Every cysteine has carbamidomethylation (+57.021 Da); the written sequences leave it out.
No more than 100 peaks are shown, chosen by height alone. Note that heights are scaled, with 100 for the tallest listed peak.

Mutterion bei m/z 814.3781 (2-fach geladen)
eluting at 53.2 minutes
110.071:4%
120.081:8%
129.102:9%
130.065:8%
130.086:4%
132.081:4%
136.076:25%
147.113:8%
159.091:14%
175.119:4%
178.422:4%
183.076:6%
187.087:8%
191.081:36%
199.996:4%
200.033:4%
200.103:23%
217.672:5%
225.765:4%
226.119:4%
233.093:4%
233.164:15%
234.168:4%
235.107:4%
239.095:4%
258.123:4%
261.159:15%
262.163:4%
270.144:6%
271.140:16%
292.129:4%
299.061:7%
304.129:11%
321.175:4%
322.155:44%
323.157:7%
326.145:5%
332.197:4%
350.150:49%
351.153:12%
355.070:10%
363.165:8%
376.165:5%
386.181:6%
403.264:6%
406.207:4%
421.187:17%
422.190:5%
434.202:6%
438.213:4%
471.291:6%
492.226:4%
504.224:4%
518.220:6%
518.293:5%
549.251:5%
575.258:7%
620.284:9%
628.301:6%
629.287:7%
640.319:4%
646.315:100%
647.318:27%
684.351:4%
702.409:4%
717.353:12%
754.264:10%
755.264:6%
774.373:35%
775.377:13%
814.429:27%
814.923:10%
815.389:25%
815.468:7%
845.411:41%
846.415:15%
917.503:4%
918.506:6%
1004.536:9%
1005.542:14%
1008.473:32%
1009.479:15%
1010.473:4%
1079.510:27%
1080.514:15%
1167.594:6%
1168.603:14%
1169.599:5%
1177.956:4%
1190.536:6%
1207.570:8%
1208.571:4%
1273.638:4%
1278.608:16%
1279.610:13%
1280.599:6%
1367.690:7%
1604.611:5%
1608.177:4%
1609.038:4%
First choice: YWAQAYAGAPGGNSSK
Assignment confidence: near certain, 99%
Modifications: none | Chemical formula: C73H102N20O23 | Theoretical neutral mass: 1626.7427 Da | Share of listed intensity explained: 59% | Backbone bonds with an ion: 10 of 15 | Protein match: Ubiquitin-conjugating enzyme E2 1 (A0A0F7SW27) | Residues: 144-159 | Taxon: Phaffia rhodozyma | Precursor neutral mass: 1626.742 Da
Marked peaks:
147.113 y1 +K
321.175 y3 +SS
646.315 y7
717.353 y8 +A
774.373 y9 +G
845.411 y10 +A
1008.473 y11 +Y
1207.570 y13 +QA
1278.608 y14 +A
350.150 b2 +YW
421.187 b3 +A
549.251 b4 +Q
620.284 b5 +A
129.102 y1-H2O
130.086 y1-NH3
628.301 y7-H2O
629.287 y7-NH3
1190.536 y13-NH3
322.155 a2
200.103 internal AQ
226.119 internal GAP
235.107 internal AY
258.123 internal WA
271.140 internal AQA
292.129 internal YAG
326.145 internal PGGN
363.165 internal QAY
386.181 internal WAQ
434.202 internal AQAY
136.076 Y immonium
159.091 W immonium
323.157 a2 13C
351.153 b2 13C
422.190 b3 13C
647.318 y7 13C
775.377 y9 13C
846.415 y10 13C
1009.479 y11 13C
1010.473 y11 13C2
1208.571 y13 13C
1279.610 y14 13C
Likely interfering peptide: LFAQYSSQAIDAGKK (2+, m/z 813.93): b2 261.159, b3 332.197, y4 403.264, y5 518.293, y7 702.409, y9 917.503, y10 1004.536, y11 1167.594

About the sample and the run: Origin (species): Phaffia rhodozyma. Digestion enzyme: trypsin. Acquisition: HCD on Q Exactive HF-X.